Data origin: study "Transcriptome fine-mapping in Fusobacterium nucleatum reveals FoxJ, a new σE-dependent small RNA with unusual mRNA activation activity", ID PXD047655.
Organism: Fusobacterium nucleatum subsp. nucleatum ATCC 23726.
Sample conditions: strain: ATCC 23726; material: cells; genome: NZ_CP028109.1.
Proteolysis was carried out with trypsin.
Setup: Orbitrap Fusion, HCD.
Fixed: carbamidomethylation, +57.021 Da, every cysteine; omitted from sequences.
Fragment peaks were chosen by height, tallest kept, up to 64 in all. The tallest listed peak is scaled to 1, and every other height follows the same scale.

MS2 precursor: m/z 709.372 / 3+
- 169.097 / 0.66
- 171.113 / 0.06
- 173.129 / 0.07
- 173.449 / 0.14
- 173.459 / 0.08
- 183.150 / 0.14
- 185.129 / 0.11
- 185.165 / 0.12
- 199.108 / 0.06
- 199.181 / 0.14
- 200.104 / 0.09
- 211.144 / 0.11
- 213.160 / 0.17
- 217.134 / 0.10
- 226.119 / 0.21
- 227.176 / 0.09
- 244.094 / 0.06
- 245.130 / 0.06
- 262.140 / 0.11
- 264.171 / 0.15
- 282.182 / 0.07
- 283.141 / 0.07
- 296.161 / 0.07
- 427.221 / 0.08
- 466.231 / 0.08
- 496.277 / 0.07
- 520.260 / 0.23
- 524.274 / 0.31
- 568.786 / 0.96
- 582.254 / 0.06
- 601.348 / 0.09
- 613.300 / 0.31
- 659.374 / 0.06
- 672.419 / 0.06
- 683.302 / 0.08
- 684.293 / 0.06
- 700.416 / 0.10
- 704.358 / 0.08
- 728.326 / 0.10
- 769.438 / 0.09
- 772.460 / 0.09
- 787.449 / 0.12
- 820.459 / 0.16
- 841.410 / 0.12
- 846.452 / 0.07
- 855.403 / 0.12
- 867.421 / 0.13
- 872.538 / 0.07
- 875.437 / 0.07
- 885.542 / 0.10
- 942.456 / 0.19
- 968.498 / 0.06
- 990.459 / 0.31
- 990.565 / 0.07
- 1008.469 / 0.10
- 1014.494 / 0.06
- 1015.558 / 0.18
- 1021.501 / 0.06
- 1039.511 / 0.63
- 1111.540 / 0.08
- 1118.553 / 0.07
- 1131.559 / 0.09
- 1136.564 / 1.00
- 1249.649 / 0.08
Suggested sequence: RIPFSVSIDPFYSNENIK
Assignment confidence: high
Mods: none
Monoisotopic mass: 2125.0844 Da
Share of listed intensity explained: 10%
Cleavages seen: 7 of 17
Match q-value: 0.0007
Source protein: Addiction module antitoxin, RelB/DinJ family (HMPREF0397_0682, D5RBU7)
Organism: Fusobacterium nucleatum
Residues whose order the peaks leave open: R1-S5, I8-D9, S13-K18
Marked peaks: {"601.35": "b_5", "672.42": "a_6", "700.42": "b_6", "704.36": "y_6", "769.44": "b_7-H2O", "787.45": "b_7", "867.42": "y_7", "1014.49": "y_8", "1015.56": "b_9", "1111.54": "y_9"}